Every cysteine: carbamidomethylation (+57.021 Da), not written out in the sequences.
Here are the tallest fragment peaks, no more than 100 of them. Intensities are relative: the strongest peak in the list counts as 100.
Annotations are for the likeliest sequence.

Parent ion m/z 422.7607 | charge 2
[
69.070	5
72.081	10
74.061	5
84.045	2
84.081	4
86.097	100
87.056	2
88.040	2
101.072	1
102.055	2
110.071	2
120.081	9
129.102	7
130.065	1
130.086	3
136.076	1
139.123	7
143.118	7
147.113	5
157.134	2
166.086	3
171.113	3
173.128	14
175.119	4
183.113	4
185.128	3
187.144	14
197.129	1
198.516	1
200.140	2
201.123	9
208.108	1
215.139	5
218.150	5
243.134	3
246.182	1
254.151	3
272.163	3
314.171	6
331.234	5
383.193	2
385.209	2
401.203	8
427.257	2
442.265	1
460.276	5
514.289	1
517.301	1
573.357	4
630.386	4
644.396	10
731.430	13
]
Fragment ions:
y1: 147.113
y2: 218.150
y3: 331.234
y4: 460.276
y5: 573.357
y6: 644.396
y7: 731.430
b2: 201.123
b3: 272.163
b5: 514.289
y1-H2O: 129.102
y1-NH3: 130.086
y2-H2O: 200.140
y4-H2O: 442.265
b2-H2O: 183.113
b3-H2O: 254.151
a2: 173.128
AI-CO internal: 157.134
AI internal: 185.128
IE-CO internal: 215.139
IE internal: 243.134
AIE internal: 314.171
SAIE internal: 401.203
AIEI internal: 427.257
E-H2O immonium: 84.045
K-NH3 immonium: 84.081
L/I immonium: 86.097
E immonium: 102.055
What it could be:
* ISAIEIAK (confidence 99%)
Modified residues: none
Elemental formula: C38H69N9O12
Theoretical neutral mass: 843.5066 Da
Precursor error: +0.3 ppm
Intensity explained: 72%
Cleavages seen: 7 of 7
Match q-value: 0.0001
Measured neutral mass: 843.507 Da
Order taken from the database: none

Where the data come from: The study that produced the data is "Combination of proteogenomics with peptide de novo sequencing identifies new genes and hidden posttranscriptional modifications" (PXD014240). Sample from Sordaria macrospora. Digestion was done with trypsin.